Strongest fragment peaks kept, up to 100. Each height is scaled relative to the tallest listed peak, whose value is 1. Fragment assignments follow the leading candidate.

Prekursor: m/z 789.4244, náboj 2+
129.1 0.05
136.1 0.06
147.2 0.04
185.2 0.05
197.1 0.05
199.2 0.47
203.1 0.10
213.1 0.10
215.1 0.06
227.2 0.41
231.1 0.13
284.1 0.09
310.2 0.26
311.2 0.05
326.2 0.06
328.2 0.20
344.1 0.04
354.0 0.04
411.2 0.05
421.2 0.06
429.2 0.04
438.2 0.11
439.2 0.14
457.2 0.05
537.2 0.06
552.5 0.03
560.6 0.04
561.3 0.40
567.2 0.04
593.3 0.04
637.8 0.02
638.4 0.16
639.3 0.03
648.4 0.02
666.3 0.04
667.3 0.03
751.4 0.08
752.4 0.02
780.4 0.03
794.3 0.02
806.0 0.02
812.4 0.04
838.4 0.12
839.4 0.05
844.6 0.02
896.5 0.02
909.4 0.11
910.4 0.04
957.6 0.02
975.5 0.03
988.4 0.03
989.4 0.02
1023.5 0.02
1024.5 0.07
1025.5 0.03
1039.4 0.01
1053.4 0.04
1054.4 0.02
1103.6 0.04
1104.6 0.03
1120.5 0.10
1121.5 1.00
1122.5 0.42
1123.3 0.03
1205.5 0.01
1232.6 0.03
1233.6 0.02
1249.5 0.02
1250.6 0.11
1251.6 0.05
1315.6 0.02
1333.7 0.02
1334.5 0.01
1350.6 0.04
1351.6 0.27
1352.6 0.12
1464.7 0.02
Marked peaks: y1 +K (147.2), y3 +QY (438.2), y4 +V (537.2), y5 +T (638.4), y6 +I (751.4), y7 +S (838.4), y8 +A (909.4), y10 +PN[Deamidated] (1121.5), y10(2+) (561.3), y11 +E (1250.6), y12 +T (1351.6), y13 +L (1464.7), b2 +IL (227.2), b3 +T (328.2), b4 +E (457.2), y1-H2O (129.1), y3-NH3 (421.2), y10-H2O (1103.6), y11-H2O (1232.6), y12-H2O (1333.7), b4-H2O (439.2), b10-H2O (1023.5), a2 (199.2), a4 (429.2), b3-H2O or y2 (310.2), p-H2O(2+) (780.4), immonium Y (136.1), y5 13C (639.3), y6 13C (752.4), y7 13C (839.4), y8 13C (910.4), y10 13C (1122.5), y12-H2O 13C (1334.5), y12 13C (1352.6)
Interpretation: ILTEPN[Deamidated]ASITVQYK
Match probability: 95%
PTMs: deamidation on N6
Elemental formula: C71H116N16O24
Intensity explained: 74%
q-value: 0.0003
Precursor neutral mass: 1576.834 Da
Order taken from the database: P5-N6, Q12-Y13

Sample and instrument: Digest: trypsin. Precursors were fragmented using HCD; instrument: Orbitrap Fusion. Fragments were measured at unit resolution, so match them within 0.5 m/z.